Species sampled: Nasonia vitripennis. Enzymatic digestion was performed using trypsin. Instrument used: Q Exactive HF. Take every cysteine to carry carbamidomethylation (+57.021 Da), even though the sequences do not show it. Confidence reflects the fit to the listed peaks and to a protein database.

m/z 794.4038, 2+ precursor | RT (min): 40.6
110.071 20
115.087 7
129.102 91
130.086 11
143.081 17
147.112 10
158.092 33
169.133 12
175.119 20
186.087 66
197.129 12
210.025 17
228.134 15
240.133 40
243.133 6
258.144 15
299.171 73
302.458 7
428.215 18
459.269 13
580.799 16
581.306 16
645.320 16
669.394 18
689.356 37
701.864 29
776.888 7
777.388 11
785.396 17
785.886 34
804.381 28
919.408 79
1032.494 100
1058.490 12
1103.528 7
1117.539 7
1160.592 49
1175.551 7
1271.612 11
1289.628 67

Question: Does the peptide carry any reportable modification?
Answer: None to report.

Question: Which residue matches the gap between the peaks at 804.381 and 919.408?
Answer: The step is 115.027; aspartate (D) has residue mass 115.027 and matches it.

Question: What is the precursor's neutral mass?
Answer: By the relation M = (m/z − 1.00728) × 2, M is 1586.793 Da.

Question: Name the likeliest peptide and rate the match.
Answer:
1) NAIEKLDDTELNGR: secure, 99%

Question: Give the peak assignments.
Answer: a2 (158.092), y1 (175.119), b2 (186.087), internal LN (228.134), internal EK-H2O (240.133), internal IE (243.133), internal EK (258.144), b3 (299.171), b4 (428.215), y4 (459.269), y10^2 (580.799), y10^2 M+1 (581.306), y11^2 (645.320), b6 (669.394), y6 (689.356), y12^2 (701.864), p-H2O^2 (785.396), p-NH3^2 (785.886), y7 (804.381), y8 (919.408), y9 (1032.494), y10 (1160.592), y11-H2O (1271.612), y11 (1289.628)

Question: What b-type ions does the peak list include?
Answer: b2, b3, b4 and b6.